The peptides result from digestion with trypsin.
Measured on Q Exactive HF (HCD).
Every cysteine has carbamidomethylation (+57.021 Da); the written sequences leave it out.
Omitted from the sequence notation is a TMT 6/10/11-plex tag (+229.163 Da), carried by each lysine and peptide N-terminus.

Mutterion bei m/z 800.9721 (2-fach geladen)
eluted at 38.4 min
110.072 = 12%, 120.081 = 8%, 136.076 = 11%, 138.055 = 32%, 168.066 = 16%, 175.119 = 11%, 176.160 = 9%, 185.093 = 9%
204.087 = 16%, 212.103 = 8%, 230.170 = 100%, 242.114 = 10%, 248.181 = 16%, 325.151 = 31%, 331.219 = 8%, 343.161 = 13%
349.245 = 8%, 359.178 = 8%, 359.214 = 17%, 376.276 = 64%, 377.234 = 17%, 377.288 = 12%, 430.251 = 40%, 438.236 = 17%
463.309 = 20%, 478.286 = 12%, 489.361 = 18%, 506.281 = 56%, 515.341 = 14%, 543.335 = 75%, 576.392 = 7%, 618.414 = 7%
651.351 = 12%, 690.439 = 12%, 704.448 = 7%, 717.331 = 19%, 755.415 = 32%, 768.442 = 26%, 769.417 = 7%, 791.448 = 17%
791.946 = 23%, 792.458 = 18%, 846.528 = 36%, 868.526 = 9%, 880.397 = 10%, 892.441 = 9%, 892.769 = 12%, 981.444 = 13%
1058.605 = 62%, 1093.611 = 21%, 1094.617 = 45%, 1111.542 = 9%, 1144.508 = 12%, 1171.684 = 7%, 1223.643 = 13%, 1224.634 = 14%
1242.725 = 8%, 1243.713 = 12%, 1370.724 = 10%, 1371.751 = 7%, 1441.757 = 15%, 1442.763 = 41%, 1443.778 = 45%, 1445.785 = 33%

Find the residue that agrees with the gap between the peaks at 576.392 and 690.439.
The step is 114.047; asparagine (N) has residue mass 114.043 and matches it.

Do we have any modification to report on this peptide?
No, none to report.

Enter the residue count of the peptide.
11 residues long.

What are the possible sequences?
EALPDGVNISK
Posterior probability: 0.99

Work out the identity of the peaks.
376.276 y1, 463.309 y2, 576.392 y3, 690.439 y4, 846.528 y6, 1058.605 y8, 1171.684 y9, 1242.725 y10, 359.214 b1, 430.251 b2, 543.335 b3, 755.415 b5, 331.219 a1, 515.341 a3, 792.458 precursor-NH3^2, 230.170 whole tag

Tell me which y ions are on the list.
y1, y2, y3, y4, y6, y8, y9 and y10.